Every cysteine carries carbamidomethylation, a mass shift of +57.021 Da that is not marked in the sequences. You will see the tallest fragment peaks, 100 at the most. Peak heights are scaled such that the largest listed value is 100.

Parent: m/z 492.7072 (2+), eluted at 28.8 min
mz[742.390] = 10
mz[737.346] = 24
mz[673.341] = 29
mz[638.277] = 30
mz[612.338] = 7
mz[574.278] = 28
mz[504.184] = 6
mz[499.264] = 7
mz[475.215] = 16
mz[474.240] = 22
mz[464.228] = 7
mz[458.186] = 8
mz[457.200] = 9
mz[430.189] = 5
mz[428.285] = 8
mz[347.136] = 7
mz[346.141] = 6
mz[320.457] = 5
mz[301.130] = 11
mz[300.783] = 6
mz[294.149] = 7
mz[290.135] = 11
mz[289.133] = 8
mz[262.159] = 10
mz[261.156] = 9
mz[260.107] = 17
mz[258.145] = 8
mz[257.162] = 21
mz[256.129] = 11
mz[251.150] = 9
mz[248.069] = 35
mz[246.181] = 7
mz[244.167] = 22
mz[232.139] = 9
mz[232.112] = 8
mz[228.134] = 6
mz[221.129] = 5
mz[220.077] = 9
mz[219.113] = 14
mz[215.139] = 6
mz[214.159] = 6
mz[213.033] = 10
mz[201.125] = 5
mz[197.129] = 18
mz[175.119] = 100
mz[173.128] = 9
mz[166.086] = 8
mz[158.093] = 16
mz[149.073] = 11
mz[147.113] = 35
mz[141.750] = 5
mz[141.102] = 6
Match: SCVMM[+15.9949]QGR, probability 60%; SCVM[+15.9949]MQGR, probability 35%
The site of the modification is ambiguous.
Protein's organism: Rattus norvegicus
Ion assignments (first sequence): 175.119 [y_1]; 248.069 [b_2]; 638.277 [y_5]; 673.341 [y_6-CH4SO]; 574.278 [y_5-CH4SO]; 737.346 [y_6]; 158.093 [y_1-NH3]; 220.077 [a_2]; 232.139 [y_2]; 347.136 [b_3]

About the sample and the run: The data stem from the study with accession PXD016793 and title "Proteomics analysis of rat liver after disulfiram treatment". Organism(s): Rattus norvegicus. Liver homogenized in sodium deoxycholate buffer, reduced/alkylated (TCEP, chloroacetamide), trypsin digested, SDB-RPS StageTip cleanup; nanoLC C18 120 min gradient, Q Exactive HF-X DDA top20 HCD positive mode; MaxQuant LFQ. Sample conditions: strain: Sprague-Dawley; material: liver; treatment: disulfiram; dose: 100 mg/kg body weight; medium: standard diet; time: 12 weeks. Digested with trypsin. The peptide ions were fragmented by HCD.